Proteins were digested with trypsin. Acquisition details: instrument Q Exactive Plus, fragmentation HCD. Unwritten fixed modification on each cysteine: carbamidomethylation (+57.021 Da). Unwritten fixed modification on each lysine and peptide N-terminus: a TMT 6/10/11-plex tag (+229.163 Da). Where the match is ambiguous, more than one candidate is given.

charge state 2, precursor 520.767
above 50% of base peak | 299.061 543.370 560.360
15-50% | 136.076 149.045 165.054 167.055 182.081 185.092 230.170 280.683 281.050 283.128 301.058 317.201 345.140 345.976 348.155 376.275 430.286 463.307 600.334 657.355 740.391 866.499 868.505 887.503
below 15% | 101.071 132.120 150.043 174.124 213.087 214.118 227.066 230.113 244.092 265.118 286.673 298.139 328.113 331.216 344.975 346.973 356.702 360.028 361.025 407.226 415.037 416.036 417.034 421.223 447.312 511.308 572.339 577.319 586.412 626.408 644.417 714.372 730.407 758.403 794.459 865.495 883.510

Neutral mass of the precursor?
(m/z − 1.00728) × 2 = 1039.519 Da.

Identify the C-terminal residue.
The residue is tyrosine (Y).

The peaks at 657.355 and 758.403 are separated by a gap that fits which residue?
Difference 101.048, in line with threonine (T) (residue mass 101.048).

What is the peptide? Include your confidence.
1. SPWGTTY | 0.98

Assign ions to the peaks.
ion	m/z
immonium Y	136.076
y(1)	182.081
cleaved tag	230.170
y(2)-18	265.118
y(2)	283.128
b(1)	317.201
a(3)	572.339
b(3)	600.334
b(4)	657.355
a(5)	730.407
b(5)-18	740.391
b(5)	758.403

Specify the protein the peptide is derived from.
FprA family A-type flavoprotein (DQK91_13865, A0A6P1ZEH7), residues 29 to 35.

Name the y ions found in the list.
y1 and y2.